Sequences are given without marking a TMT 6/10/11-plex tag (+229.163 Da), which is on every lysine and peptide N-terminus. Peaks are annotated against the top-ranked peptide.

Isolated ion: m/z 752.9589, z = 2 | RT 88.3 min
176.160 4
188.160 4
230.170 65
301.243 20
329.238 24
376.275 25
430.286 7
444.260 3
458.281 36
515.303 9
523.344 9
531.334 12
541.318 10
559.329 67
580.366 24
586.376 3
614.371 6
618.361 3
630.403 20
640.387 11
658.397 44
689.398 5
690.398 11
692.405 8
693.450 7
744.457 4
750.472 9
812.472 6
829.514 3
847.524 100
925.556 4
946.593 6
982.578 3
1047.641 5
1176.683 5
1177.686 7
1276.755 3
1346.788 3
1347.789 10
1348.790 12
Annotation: 376.275 = y1, 523.344 = y2, 580.366 = y3, 693.450 = y4, 750.472 = y5, 847.524 = y6, 946.593 = y7, 1047.641 = y8, 1176.683 = y9, 329.238 = b1, 458.281 = b2, 559.329 = b3, 658.397 = b4, 812.472 = b6, 925.556 = b7, 982.578 = b8, 541.318 = b3-H2O, 640.387 = b4-H2O, 301.243 = a1, 430.286 = a2, 531.334 = a3, 630.403 = a4, 230.170 = cleaved tag, 1177.686 = y9 iso1
Peptide candidates:
* VETVPGLGFK | 0.99
Modifications: only the fixed ones
Mass error: -2.3 ppm
Matched intensity: 85%
Backbone bonds with an ion: 9 of 9
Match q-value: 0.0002
Species: Drosophila melanogaster
Residues the ladder does not order: none

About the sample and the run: Sample species: Drosophila melanogaster. Sample conditions: run type: fraction series; strain: w1118; material: thorax (skeletal muscle), male; mixed conditions: age 1 week and 8 weeks; fraction: 2. The enzyme used for digestion was trypsin. Spectra were recorded on Orbitrap Fusion using HCD fragmentation.